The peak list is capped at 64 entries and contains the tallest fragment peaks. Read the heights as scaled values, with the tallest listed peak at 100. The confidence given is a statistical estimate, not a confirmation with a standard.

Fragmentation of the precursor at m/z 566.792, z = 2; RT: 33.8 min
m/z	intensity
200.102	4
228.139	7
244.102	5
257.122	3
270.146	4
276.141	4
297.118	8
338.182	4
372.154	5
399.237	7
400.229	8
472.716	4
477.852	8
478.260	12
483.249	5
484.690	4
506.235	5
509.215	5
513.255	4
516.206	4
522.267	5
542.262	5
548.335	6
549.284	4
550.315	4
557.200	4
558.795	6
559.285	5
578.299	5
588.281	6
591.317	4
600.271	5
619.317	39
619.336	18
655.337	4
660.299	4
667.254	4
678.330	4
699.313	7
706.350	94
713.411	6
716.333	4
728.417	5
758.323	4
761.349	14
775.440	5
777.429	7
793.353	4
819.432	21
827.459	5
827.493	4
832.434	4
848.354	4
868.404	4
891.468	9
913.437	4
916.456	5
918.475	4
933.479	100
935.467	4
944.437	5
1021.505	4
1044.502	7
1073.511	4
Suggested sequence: AQNLSAMEIR (confidence 0.99)
Mods: none
Chemical formula: C46H81N15O16S
Calculated monoisotopic mass: 1131.5706 Da
Share of listed intensity explained: 52%
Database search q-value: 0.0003
Protein match: Isoleucine--tRNA ligase, mitochondrial (IARS2, G3MWG4)
Protein positions: 172-181
Observed mass: 1131.569 Da
Residues the ladder does not order: A1-Q2, A6-M7, E8-R10
Peak assignments:
- 200.102: b2
- 297.118: b3-NH3
- 399.237: y3-H2O
- 522.267: y9-H2O 2+
- 619.317: y5
- 699.313: b7-NH3
- 706.350: y6
- 716.333: b7
- 819.432: y7
- 916.456: y8-NH3
- 933.479: y8
- 1044.502: y9-NH3

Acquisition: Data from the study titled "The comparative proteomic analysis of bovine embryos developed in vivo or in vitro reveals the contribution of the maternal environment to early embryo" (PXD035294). Source species: Bos taurus. Cleavage enzyme: trypsin. Instrument: timsTOF.